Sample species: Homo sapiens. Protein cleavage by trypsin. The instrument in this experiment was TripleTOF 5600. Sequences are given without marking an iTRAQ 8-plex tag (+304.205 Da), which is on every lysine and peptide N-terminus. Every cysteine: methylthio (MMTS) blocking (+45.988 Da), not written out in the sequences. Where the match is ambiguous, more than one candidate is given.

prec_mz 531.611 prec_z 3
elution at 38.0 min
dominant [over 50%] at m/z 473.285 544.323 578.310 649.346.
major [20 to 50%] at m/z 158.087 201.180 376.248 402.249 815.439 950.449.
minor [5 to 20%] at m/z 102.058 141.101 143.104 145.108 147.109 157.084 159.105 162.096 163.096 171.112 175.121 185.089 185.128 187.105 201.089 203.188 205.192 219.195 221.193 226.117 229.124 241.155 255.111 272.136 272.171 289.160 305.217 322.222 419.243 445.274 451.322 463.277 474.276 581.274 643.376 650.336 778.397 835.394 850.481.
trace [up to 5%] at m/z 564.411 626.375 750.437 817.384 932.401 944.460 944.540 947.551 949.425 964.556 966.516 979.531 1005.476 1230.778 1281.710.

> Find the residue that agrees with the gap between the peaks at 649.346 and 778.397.
The gap comes to 129.051. The residue that fits is glutamate (E), residue mass 129.043.

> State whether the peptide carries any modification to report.
No, none to report.

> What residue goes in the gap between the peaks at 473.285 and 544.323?
The match is alanine (A): gap 71.038, residue mass 71.037.

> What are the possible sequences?
ASDAEGDVAALNR
Estimated probability: 99%

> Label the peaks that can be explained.
171.112: internal-VA, 175.121: y1, 185.128: internal-AL, 201.089: internal-AE, 272.136: y2-17, 289.160: y2, 376.248: b1, 402.249: y3, 445.274: b2-18, 463.277: b2, 473.285: y4, 544.323: y5, 578.310: b3, 643.376: y6, 649.346: b4, 778.397: b5, 815.439: y8, 817.384: b6-18, 835.394: b6, 950.449: b7

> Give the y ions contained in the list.
y1, y2, y3, y4, y5, y6 and y8.

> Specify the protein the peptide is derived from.
Isoform 2 of Tropomyosin alpha-4 chain (TPM4, P67936-2), residues 78 to 90.

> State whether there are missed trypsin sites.
Zero missed sites.

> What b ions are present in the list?
b1, b2, b3, b4, b5, b6 and b7.